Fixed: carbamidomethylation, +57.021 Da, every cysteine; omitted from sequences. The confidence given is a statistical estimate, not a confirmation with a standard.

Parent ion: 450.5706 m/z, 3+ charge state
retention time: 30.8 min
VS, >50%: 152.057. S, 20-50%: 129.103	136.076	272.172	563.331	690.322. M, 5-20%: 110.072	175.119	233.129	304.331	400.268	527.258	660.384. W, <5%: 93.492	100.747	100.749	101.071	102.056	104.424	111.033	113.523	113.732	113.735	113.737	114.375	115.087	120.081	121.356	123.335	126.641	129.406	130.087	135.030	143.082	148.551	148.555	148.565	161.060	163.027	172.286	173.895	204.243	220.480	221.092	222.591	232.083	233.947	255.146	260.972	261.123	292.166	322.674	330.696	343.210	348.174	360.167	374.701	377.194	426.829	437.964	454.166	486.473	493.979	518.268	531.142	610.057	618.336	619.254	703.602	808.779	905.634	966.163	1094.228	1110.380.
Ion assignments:
175.119 y1 +R
272.172 y2 +P
400.268 y3 +K
563.331 y4 +Y
660.384 y5 +P
330.696 y5²⁺
221.092 b2 +YG
377.194 b3 +R
690.322 b6 +PTD
255.146 y2-NH3
360.167 b3-NH3
136.076 Y immonium
Plausible peptides:
1. YGRPTDPYKPR - high
PTMs: none
Mass error: +0.9 ppm
Intensity explained: 38%
Backbone bonds with an ion: 7 of 10
Measured neutral mass: 1348.690 Da
Residues the ladder does not order: Y1-G2, P4-D6

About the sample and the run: The proteins underwent trypsin digestion. Acquisition was done on Q Exactive.